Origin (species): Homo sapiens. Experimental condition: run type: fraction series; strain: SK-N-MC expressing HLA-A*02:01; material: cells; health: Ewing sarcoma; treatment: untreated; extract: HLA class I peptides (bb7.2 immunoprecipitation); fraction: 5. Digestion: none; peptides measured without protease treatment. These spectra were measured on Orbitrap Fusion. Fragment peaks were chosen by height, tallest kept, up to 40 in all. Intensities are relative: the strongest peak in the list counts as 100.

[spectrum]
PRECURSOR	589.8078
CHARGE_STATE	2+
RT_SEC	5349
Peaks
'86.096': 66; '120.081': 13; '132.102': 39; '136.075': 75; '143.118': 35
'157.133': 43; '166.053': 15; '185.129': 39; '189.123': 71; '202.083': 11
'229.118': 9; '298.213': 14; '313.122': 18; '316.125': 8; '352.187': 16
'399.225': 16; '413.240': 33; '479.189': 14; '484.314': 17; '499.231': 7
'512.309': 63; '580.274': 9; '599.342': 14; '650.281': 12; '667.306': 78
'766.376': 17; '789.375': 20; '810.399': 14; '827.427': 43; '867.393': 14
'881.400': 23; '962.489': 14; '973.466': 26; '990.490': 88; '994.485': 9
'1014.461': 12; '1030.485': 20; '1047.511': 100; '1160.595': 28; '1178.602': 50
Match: ALLDVSNNYGI, probability 99%
Modified residues: none; Elemental formula: C52H83N13O18; Error: +2.7 ppm; Intensity explained: 85%; Backbone bonds with an ion: 8 of 10; Protein: DIS3-like exonuclease 1 (DIS3L, Q8TF46); Observed mass: 1177.601 Da; Residues whose order the peaks leave open: A1-L2
Assignments: immonium L/I at 86.096; y1 at 132.102; immonium Y at 136.075; a2 at 157.133; b2 at 185.129; y2 at 189.123; int. SN at 202.083; int. LD at 229.118; b3 at 298.213; int. SNN at 316.125; y3 at 352.187; b4 at 413.240; int. SNNY at 479.189; a5 at 484.314; b5 at 512.309; y5 at 580.274; b6 at 599.342; y6-17 at 650.281; y6 at 667.306; y7 at 766.376; b8-17 at 810.399; b8 at 827.427; y8 at 881.400; a9 at 962.489; b9-17 at 973.466; b9 at 990.490; y9 at 994.485; b10-17 at 1030.485; b10 at 1047.511; precursor at 1178.602